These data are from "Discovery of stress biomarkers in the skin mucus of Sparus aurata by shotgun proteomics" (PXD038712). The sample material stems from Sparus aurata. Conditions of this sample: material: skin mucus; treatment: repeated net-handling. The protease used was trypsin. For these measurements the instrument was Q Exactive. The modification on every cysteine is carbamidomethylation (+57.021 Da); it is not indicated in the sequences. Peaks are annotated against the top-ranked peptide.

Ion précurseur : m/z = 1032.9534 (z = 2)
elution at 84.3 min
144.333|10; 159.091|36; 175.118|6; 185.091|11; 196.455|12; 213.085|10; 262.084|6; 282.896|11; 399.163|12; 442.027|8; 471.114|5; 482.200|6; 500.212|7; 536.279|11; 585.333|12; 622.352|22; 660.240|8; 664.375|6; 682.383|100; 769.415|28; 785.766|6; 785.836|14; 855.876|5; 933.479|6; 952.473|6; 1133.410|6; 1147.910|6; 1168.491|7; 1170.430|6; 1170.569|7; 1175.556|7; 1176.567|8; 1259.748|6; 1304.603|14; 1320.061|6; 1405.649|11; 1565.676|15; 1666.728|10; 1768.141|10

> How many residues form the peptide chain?
Residues: 17.

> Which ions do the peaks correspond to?
y5 at 585.333; y6 at 682.383; y7 at 769.415; y10 at 1175.556; y11 at 1304.603; y12 at 1405.649; y13 at 1565.676; y14 at 1666.728; b2 at 213.085; b3 at 399.163; b4 at 500.212; b5 at 660.240; b9 at 1133.410; b4-H2O at 482.200; a2 at 185.091; internal TC at 262.084; internal PPQNV at 536.279; Imm-W at 159.091; y10 iso1 at 1176.567

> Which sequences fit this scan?
DPWTCTEDQYSPPQNVK [99%]

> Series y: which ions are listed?
y5, y6, y7, y10, y11, y12, y13 and y14.

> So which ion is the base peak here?
Peak m/z 682.383 -> y6: the last 6 residues (PPQNVK), charge 1+.

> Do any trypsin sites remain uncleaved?
Count: 0.